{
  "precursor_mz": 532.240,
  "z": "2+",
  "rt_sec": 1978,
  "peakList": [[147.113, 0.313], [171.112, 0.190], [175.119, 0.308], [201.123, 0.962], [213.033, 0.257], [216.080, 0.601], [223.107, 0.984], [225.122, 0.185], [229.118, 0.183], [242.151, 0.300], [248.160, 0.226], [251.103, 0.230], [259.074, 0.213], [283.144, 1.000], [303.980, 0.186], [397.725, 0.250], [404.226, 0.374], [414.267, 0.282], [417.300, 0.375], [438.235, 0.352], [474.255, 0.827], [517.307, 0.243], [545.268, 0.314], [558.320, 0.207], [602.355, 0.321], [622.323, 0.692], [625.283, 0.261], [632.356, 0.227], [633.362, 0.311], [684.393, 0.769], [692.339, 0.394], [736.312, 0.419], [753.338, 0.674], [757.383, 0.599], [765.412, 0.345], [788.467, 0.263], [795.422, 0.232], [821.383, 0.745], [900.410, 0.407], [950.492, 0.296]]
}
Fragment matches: 147.113 (y1 +K), 625.283 (y5), 753.338 (y6 +Q), 900.410 (y7 +F), 736.312 (y6-NH3), 283.144 (a2)
Likeliest peptide: YFQDEAYK - 0.99
Mods: none
Backbone bonds with an ion: 4 of 7
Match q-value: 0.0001
Protein match: Synaptic vesicle glycoprotein 2B (SV2B, A0A3Q1MJD3)
Residues the ladder does not order: D4-Y7

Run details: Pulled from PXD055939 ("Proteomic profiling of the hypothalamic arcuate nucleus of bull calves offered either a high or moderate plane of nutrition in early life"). The sample was obtained from Bos taurus. The sample: material: hypothalamic arcuate nucleus. Digestion protease: trypsin. Mass spectrometer: Q Exactive HF. Fragmentation method: HCD.